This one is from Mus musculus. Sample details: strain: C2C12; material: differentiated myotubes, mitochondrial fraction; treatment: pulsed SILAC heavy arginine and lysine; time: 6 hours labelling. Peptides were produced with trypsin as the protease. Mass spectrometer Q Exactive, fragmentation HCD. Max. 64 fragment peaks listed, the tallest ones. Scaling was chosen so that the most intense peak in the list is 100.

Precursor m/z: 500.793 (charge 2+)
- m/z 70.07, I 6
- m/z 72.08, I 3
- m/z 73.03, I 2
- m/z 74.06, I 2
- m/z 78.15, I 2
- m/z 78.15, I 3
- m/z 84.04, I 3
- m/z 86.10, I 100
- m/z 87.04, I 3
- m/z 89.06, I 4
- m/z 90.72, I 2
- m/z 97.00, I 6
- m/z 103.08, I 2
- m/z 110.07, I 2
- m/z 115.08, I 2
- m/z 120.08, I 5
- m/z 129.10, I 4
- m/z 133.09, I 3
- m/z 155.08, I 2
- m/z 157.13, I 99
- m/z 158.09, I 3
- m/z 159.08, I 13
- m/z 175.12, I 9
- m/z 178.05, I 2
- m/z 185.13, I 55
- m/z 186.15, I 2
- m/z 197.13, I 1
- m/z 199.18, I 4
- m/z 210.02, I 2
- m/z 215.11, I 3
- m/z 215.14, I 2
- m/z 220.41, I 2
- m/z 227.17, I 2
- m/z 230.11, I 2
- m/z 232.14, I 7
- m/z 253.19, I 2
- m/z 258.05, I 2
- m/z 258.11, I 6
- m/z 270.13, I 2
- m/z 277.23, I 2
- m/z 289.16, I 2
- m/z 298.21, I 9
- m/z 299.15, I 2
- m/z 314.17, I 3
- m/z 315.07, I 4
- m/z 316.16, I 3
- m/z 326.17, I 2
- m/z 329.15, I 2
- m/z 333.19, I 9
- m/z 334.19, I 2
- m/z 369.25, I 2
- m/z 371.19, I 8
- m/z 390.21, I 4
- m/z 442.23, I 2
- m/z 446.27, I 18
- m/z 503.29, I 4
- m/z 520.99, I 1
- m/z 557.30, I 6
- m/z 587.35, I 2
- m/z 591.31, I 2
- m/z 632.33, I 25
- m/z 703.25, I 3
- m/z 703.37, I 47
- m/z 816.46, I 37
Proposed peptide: AILAE[Carbamidomethyl]LTGR [leaning]
Assignments: [(86.10, "imm(L/I)"), (157.13, "a2+"), (185.13, "b2+"), (703.37, "y6+"), (816.46, "y7+"), (632.33, "y5+"), (446.27, "y4+"), (159.08, "TG internal"), (298.21, "b3+"), (333.19, "y3+"), (175.12, "y1+"), (371.19, "LAE[Carbamidomethyl] internal"), (232.14, "y2+"), (258.11, "AE[Carbamidomethyl] internal"), (199.18, "IL-CO internal"), (215.11, "y2-NH3+"), (158.09, "y1-NH3+"), (316.16, "y3-NH3+"), (230.11, "AE[Carbamidomethyl]-CO internal"), (369.25, "b4+"), (227.17, "IL internal"), (74.06, "imm(T)")]